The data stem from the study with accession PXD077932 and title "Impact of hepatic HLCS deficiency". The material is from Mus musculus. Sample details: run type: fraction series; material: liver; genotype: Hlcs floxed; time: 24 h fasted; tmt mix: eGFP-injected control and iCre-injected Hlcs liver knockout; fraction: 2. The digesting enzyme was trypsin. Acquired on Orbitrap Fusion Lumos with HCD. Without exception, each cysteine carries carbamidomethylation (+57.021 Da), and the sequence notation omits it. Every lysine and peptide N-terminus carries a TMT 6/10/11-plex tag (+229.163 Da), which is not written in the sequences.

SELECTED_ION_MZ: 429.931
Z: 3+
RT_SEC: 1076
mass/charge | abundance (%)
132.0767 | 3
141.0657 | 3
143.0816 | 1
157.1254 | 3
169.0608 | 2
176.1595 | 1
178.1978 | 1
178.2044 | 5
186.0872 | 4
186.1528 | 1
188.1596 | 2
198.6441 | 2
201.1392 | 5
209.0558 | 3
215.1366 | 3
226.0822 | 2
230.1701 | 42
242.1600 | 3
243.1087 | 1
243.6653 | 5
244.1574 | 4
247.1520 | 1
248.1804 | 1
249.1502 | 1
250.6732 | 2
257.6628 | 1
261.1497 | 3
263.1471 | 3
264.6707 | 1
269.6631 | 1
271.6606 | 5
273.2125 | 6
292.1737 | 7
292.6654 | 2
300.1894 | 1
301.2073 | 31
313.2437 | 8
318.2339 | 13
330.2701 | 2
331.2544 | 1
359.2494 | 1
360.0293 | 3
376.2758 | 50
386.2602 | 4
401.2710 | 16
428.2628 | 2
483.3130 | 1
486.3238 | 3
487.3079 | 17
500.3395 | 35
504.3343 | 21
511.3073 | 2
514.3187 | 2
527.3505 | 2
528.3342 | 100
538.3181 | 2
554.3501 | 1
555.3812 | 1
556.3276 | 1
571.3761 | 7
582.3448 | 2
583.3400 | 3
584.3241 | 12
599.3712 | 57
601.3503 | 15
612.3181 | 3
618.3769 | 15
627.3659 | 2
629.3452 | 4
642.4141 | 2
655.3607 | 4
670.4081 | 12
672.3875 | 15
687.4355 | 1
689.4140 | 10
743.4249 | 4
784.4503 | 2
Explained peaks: 376.28 -> y1 +K, 504.33 -> y2 +Q, 618.38 -> y3 +N, 689.41 -> y4 +A, 301.21 -> b1 +A, 528.33 -> b3 +QV, 599.37 -> b4 +A, 670.41 -> b5 +A, 784.45 -> b6 +N, 359.25 -> y1-NH3, 486.32 -> y2-H2O, 487.31 -> y2-NH3, 244.16 -> y2-NH3++, 601.35 -> y3-NH3, 672.39 -> y4-NH3, 743.42 -> y5-NH3, 511.31 -> b3-NH3, 582.34 -> b4-NH3, 273.21 -> a1, 401.27 -> a2, 500.34 -> a3, 571.38 -> a4, 642.41 -> a5, 143.08 -> int. AA, 186.09 -> int. AN, 243.11 -> int. NQ, 230.17 -> cleaved tag
Peptide: AQVAANQK (confidence 99%)
Formula: C50[13C]8H100N14[15N]2O16; Intensity explained: 76%; Backbone bonds with an ion: 6 of 7; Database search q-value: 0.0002; Precursor neutral mass: 1286.771 Da; Residues the ladder does not order: Q2-V3